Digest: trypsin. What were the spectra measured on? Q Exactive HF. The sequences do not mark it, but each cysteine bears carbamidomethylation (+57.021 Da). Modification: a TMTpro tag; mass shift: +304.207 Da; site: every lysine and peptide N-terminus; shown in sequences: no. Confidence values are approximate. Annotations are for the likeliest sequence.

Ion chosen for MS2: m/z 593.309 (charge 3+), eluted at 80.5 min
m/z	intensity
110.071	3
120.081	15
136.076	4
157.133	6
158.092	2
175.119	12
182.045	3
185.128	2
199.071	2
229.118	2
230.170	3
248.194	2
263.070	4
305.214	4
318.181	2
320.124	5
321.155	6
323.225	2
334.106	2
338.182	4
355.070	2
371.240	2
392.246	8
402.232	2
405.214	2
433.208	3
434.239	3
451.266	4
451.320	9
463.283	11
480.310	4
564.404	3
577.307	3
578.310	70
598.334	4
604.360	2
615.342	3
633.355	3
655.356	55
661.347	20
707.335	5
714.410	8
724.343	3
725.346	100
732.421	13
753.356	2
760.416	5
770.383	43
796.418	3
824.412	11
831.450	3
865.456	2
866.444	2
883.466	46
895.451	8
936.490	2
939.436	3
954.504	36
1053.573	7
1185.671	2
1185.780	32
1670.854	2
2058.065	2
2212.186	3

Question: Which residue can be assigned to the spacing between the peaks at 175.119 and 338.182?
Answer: The spacing of 163.063 matches tyrosine (Y), whose residue mass is 163.063.

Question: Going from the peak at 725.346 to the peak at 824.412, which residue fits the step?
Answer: The difference is 99.066, which corresponds to valine (V), residue mass 99.068.

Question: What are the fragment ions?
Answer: 175.119 -> y1 | 338.182 -> y2 | 451.266 -> y3 | 598.334 -> y4 | 655.356 -> y5 | 770.383 -> y6 | 883.466 -> y7 | 954.504 -> y8 | 1053.573 -> y9 | 392.246 -> b1 | 463.283 -> b2 | 578.310 -> b3 | 725.346 -> b4 | 824.412 -> b5 | 895.451 -> b6 | 158.092 -> y1-NH3 | 321.155 -> y2-NH3 | 434.239 -> y3-NH3 | 753.356 -> y6-NH3 | 865.456 -> y7-H2O | 866.444 -> y7-NH3 | 936.490 -> y8-H2O | 661.347 -> b4-CH4SO | 707.335 -> b4-H2O | 760.416 -> b5-CH4SO | 831.450 -> b6-CH4SO | 796.418 -> a5 | 157.133 -> int AL-CO | 185.128 -> int AL | 229.118 -> int LD | 263.070 -> int DM(ox) | 318.181 -> int GFL | 320.124 -> int DGF | 334.106 -> int ADM(ox) | 433.208 -> int LDGF | 120.081 -> imm. F | 136.076 -> imm. Y | 305.214 -> tag ion

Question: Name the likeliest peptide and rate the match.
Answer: SADM(ox)VALDGFLYR (99%)

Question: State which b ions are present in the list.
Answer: b1, b2, b3, b4, b5 and b6.

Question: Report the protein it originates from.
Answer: Kelch repeat and BTB domain containing 11 (Kbtbd11, D4A5J1), residues 498 to 510.

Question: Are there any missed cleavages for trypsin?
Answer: The peptide contains none.

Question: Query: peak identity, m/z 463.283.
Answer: The signal at m/z 463.283 is annotated b2: the first 2 residues (SA), charge 1+.